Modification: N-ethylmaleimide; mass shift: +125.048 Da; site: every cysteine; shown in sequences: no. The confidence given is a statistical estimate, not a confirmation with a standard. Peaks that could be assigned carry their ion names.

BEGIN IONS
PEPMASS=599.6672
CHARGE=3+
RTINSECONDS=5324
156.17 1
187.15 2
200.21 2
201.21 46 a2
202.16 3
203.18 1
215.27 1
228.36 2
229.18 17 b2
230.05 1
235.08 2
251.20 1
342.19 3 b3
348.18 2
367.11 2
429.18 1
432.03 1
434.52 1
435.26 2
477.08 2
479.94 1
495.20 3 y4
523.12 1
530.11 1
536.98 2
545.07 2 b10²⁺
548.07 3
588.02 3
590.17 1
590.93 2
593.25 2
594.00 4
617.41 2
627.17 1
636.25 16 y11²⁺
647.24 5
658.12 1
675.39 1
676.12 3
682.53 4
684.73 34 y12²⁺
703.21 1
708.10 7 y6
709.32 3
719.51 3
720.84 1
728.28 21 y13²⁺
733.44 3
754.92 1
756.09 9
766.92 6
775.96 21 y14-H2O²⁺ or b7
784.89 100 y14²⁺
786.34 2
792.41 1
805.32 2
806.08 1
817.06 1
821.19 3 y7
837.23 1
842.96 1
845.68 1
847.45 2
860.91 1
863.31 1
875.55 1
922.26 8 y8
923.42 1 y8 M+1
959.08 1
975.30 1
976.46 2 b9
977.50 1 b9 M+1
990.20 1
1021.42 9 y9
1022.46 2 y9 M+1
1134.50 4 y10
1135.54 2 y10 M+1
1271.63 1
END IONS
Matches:
- DILSPHLVTLNVQGYK 99%
Modified residues: none
Chemical formula: C82H133N21O24
Intensity explained: 73%
Backbone bonds with an ion: 10 of 15
Precursor neutral mass: 1795.980 Da

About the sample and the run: The digest was prepared with trypsin. Instrument: Orbitrap Fusion Lumos; fragmentation: HCD. Fragment m/z values are accurate only to about 0.5.